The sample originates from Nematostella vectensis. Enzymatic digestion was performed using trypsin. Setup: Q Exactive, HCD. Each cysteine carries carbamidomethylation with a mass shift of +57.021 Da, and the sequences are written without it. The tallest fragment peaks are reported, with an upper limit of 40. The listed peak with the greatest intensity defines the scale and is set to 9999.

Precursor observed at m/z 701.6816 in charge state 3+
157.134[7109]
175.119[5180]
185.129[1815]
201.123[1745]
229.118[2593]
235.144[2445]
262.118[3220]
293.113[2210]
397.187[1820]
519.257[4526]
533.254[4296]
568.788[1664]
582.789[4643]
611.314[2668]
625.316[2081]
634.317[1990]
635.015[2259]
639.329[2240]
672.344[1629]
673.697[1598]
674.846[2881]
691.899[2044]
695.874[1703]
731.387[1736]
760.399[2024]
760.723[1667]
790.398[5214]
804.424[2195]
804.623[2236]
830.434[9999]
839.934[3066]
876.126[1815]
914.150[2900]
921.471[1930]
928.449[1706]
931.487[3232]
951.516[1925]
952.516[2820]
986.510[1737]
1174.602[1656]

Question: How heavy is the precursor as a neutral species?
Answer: 2102.023 Da, which is the difference m/z − 1.00728 multiplied by 3.

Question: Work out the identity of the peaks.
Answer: y(1)+ +R = 175.119; y(4)+ +CWL = 634.317; y(6)+ +PV = 830.434; y(7)+ +T = 931.487; y(9)+ +DK = 1174.602; y(12)++ +YEL = 790.398; y(13)++ +V = 839.934; y(14)++ +Y = 921.471; b(3)+ +GGF = 262.118

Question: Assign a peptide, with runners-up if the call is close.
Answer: GGFYVYELDKTPVCWLR (confident, 99%)

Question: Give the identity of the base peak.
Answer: The ion observed at m/z 830.434 is y(6)+. It represents the last 6 residues (PVCWLR), charge 1+.